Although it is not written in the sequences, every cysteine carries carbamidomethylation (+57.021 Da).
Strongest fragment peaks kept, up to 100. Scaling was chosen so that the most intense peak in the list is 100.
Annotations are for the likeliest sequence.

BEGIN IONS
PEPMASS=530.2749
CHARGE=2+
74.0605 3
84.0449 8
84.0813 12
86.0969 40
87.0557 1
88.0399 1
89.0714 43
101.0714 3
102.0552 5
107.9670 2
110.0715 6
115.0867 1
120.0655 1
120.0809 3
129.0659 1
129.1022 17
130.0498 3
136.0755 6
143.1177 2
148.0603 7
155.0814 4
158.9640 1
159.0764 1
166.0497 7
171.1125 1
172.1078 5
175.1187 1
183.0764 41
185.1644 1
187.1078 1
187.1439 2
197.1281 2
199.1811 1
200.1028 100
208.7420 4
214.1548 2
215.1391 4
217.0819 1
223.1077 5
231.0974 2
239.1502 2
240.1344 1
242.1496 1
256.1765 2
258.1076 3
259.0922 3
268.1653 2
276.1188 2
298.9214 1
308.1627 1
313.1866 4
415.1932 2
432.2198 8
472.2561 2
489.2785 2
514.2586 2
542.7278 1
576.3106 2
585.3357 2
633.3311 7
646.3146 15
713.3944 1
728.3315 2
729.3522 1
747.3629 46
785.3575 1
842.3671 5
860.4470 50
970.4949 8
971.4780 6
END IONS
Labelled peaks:
74.0605  immonium T
84.0449  immonium E-H2O
86.0969  immonium L/I
88.0399  immonium D
101.0714  immonium Q
102.0552  immonium E
130.0498  y1-H2O
148.0603  y1
172.1078  a2
183.0764  b2-NH3
187.1439  int(IT-CO)
197.1281  int(IT-H2O)
200.1028  b2
214.1548  int(QI-CO)
215.1391  int(IT)
217.0819  int(TD)
242.1496  int(QI)
256.1765  int(VR)
258.1076  y2-H2O
259.0922  y2-NH3
276.1188  y2
313.1866  b3
415.1932  y3-NH3
432.2198  y3
514.2586  y4-NH3
646.3146  y5
729.3522  y6-H2O
747.3629  y6
860.4470  y7
970.4949  y8-H2O
971.4780  y8-NH3
Ranked matches:
#1 AQITDVRQE, 0.99
Theoretical neutral mass: 1058.5356 Da
Precursor mass error: -0.4 ppm
Intensity explained: 70%
Cleavages seen: 6 of 8
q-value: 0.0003
Source protein: Keratin, type I cytoskeletal 9 (KRT9, P35527)
Precursor neutral mass: 1058.535 Da

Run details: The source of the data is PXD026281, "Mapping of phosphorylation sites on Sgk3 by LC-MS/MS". The sample derives from Homo sapiens. The sample: strain: HEK 293T cells (expression host); material: purified recombinant Sgk3 protein; extract: GluC digest. The proteins were cleaved with Glu-C. Instrument = Q Exactive. Where isotope peaks gave a fragment's charge, it was converted to its singly charged m/z.